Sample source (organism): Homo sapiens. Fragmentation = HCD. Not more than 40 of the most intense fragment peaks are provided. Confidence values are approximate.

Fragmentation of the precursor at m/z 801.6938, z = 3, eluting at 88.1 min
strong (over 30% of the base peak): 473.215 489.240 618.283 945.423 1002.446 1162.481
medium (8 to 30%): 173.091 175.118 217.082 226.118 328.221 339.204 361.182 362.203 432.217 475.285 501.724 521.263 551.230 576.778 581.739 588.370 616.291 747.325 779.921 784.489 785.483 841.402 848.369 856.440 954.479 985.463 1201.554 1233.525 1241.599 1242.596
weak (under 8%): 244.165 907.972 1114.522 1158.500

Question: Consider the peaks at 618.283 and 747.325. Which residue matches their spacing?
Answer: Measured gap 129.042 versus residue mass 129.043: a match to glutamate (E).

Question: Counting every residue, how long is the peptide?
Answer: A total of 23 residues.

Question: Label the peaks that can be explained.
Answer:
mz,ion
175.118,y1 +R
361.182,y3 +GE
432.217,y4 +A
489.240,y5 +G
618.283,y6 +E
747.325,y7 +E
848.369,y8 +T
945.423,y9 +P
473.215,y9²⁺
1002.446,y10 +G
501.724,y10²⁺
1162.481,y11 +C[Carbamidomethyl]
581.739,y11²⁺
1233.525,y12 +A
173.091,b2 +TA
616.291,b6
841.402,b8 +PQ
954.479,b9 +L
521.263,b10²⁺ +S
1241.599,b12 +EA
576.778,b11-H2O²⁺
217.082,internal-SE
226.118,internal-PQ
339.204,internal-PQL
1242.596,b12 isotope

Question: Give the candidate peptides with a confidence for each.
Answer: {"TAGEKEPQLSEAC[Carbamidomethyl]GPTEEGAGER": "almost certain, 99%"}

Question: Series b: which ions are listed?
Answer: b2, b6, b8, b9, b10 and b12.